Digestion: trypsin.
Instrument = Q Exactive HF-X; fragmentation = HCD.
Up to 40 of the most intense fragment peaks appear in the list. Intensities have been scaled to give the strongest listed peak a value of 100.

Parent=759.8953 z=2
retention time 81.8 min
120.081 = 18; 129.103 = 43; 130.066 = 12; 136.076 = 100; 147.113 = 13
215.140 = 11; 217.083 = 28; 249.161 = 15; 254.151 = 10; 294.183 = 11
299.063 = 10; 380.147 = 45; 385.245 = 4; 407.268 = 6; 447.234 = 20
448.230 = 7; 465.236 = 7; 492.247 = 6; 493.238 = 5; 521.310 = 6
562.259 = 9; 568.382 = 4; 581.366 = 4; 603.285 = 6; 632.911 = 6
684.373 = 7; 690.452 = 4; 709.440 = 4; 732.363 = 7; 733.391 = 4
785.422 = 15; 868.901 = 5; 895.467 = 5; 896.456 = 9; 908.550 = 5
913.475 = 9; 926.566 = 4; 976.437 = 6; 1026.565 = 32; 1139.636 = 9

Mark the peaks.
147.113 = y1+ | 294.183 = y2+ | 407.268 = y3+ | 521.310 = y4+ | 684.373 = y5+ | 785.422 = y6+ | 913.475 = y7+ | 1026.565 = y8+ | 1139.636 = y9+ | 217.083 = b2+ | 380.147 = b3+ | 493.238 = b4+ | 129.103 = y1-H2O+ | 895.467 = y7-H2O+ | 896.456 = y7-NH3+ | 465.236 = a4+ | 492.247 = internal TYNI | 120.081 = imm(F) | 136.076 = imm(Y)

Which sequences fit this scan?
TDYILQTYNIFK
Reliability: 0.99

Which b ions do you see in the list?
b2, b3 and b4.